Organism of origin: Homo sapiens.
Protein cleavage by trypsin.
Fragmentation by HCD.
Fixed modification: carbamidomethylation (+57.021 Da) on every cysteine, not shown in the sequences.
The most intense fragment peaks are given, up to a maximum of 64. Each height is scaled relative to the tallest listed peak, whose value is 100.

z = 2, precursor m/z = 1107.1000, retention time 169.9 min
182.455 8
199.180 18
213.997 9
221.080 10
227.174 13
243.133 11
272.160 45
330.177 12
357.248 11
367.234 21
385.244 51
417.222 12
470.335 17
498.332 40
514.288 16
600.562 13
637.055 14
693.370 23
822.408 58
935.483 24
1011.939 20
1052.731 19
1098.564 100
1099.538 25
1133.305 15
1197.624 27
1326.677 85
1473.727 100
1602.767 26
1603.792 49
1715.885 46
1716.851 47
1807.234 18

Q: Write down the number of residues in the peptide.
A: 18 residues long.

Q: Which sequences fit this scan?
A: IITGLLEFEVYLEYLQNR
Reliability: secure
Lower-ranked matches: none found

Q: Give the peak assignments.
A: 1473.727: y11, 1098.564: y8, 1326.677: y10, 822.408: y6, 385.244: b4, 1715.885: y13, 272.160: internal ITG, 498.332: b5, 1197.624: y9, 1602.767: y12, 935.483: y7, 693.370: y5, 367.234: b4-H2O, 199.180: a2, 470.335: a5, 227.174: b2, 417.222: y3, 243.133: internal LE, 357.248: a4

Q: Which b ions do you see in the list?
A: b2, b4 and b5.

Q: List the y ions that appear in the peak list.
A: y3, y5, y6, y7, y8, y9, y10, y11, y12 and y13.

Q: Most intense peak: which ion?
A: m/z 1473.727 is y11: the last 11 residues (FEVYLEYLQNR), charge 1+.

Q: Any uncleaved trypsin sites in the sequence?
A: Zero missed sites.